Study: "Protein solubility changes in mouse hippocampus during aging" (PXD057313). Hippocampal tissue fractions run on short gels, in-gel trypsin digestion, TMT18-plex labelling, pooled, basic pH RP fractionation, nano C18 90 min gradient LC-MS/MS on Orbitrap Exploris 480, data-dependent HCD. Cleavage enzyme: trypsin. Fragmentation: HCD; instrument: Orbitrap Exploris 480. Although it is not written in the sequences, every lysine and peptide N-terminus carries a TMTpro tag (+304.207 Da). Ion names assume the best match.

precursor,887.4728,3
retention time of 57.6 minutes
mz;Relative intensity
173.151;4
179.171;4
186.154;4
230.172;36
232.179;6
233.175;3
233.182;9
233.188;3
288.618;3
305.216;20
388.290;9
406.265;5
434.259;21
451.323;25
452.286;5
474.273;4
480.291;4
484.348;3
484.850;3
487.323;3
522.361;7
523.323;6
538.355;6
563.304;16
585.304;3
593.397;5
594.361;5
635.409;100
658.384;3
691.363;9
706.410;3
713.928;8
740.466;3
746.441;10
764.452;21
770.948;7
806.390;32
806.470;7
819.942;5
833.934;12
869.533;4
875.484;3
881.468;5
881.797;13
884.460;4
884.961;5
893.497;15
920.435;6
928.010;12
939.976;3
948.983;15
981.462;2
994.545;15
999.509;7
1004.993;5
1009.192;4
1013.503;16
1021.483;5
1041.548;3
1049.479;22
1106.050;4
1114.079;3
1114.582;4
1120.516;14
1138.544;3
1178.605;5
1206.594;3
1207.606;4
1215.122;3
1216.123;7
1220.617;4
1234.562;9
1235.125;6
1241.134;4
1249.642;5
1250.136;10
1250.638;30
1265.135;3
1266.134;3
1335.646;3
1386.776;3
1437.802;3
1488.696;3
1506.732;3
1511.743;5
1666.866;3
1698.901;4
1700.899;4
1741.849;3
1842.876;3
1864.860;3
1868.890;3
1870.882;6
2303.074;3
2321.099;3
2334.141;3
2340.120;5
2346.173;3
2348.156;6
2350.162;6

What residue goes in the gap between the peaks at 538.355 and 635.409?
Delta = 97.054; match: proline (P) (residue mass 97.053).

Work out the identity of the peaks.
mz,ion
451.323,y1 +K
538.355,y2 +S
635.409,y3 +P
764.452,y4 +E
893.497,y5 +E
994.545,y6 +T
713.928,y7++ +K
770.948,y8++ +N
806.470,y9++ +A
928.010,y11++ +NE
1114.079,y14++ +EQD
434.259,b1 +E
563.304,b2 +E
691.363,b3 +Q
806.390,b4 +D
920.435,b5 +N
1049.479,b6 +E
1120.516,b7 +A
1234.562,b8 +N
1666.866,b9 +K
833.934,b9++
884.460,b10++ +T
948.983,b11++ +E
1013.503,b12++ +E
746.441,y4-H2O
875.484,y5-H2O
939.976,b11-H2O++
1004.993,b12-NH3++
406.265,a1
1021.483,a6
881.468,parent-H2O+++
881.797,parent-NH3+++
305.216,intact tag
884.961,b10++ isotope
1114.582,y14++ isotope

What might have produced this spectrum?
EEQDNEANKTEEPSK (firm)

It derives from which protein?
Broad substrate specificity ATP-binding cassette transporter ABCG2 (Abcg2, Q7TMS5), residues 309 to 323.

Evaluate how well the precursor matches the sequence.
Calculated m/z: 887.4659; error: +7.8 ppm.

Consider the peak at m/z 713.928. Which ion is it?
m/z 713.928 is due to y7++, that is, the last 7 residues (KTEEPSK), charge 2+.

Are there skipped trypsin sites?
No cut occurred after K9, so the count is 1.